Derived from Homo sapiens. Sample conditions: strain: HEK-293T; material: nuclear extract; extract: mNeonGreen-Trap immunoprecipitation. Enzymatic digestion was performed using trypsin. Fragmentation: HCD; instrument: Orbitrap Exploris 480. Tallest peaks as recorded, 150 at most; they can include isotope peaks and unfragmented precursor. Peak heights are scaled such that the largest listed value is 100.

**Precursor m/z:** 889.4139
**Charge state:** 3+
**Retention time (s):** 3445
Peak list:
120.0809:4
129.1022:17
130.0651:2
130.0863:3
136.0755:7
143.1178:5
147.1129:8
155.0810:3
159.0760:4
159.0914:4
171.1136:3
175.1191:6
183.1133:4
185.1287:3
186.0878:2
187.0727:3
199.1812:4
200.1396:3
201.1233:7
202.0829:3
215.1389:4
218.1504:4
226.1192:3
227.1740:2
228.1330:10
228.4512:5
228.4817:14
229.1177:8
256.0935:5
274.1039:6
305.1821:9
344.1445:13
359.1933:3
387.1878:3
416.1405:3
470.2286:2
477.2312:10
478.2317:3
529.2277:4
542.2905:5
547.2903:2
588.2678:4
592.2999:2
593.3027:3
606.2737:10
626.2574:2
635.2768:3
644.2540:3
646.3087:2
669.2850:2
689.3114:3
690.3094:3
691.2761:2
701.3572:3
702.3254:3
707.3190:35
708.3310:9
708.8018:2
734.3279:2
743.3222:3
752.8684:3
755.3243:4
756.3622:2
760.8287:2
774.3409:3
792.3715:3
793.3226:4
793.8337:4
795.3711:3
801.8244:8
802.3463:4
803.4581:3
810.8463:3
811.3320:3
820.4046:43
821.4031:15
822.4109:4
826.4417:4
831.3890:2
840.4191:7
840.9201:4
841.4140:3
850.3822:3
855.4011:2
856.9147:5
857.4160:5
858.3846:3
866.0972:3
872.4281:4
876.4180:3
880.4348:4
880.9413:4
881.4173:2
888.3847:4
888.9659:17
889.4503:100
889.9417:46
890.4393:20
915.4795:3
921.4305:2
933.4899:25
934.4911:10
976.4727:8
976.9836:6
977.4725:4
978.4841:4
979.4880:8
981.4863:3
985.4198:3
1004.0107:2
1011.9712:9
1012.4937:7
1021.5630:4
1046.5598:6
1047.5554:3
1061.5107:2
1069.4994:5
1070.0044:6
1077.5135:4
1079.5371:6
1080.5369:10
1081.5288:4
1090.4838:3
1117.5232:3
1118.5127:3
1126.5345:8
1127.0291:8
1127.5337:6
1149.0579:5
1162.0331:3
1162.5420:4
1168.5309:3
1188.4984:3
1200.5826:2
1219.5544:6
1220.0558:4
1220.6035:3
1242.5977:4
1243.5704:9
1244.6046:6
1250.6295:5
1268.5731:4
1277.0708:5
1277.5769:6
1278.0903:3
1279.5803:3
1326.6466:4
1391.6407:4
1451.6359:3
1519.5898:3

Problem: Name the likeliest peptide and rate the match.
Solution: LDDANDAGGRNSTECTLILTEGDSAK (confidence 99%)

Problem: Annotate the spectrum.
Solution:
- y1, 147.1129
- y2, 218.1504
- y3, 305.1821
- y5, 477.2312
- y6, 606.2737
- y7, 707.3190
- y8, 820.4046
- y9, 933.4899
- y10, 1046.5598
- y12, 1250.6295
- y19 2+, 976.4727
- y21 2+, 1069.4994
- y22 2+, 1126.5345
- y23 2+, 1162.0331
- y24 2+, 1219.5544
- y25 2+, 1277.0708
- b2, 229.1177
- b3, 344.1445
- b5, 529.2277
- b6, 644.2540
- b10, 985.4198
- b14 2+, 708.8018
- b15, 1519.5898
- y1-H2O, 129.1022
- y1-NH3, 130.0863
- y2-H2O, 200.1396
- y6-H2O, 588.2678
- y7-H2O, 689.3114
- y9-H2O, 915.4795
- y22-H2O 2+, 1117.5232
- y25-NH3 2+, 1268.5731
- b9-H2O, 811.3320
- b13-H2O 2+, 635.2768
- b16-H2O 2+, 801.8244
- a2, 201.1233
- AN internal, 186.0878
- DA internal, 187.0727
- LI-CO internal, 199.1812
- NS internal, 202.0829
- TL internal, 215.1389
- LI internal, 227.1740
- DDAN internal, 416.1405
- y5 isotope, 478.2317
- y8 isotope, 821.4031
- y8 2nd isotope, 822.4109
- y9 isotope, 934.4911
- y10 isotope, 1047.5554
- y21 2+ isotope, 1070.0044
- y22 2+ isotope, 1127.0291
- y22 2+ 2nd isotope, 1127.5337
- y23 2+ isotope, 1162.5420
- y24 2+ isotope, 1220.0558
- y25 2+ isotope, 1277.5769
Likely also present: GTDIM(ox)YTGTLDCWRK/2 at m/z 888.41, with b2 159.0760, b3 274.1039, b4 387.1878, y4 592.2999, y8 978.4841, y9 1079.5371, y10 1242.5977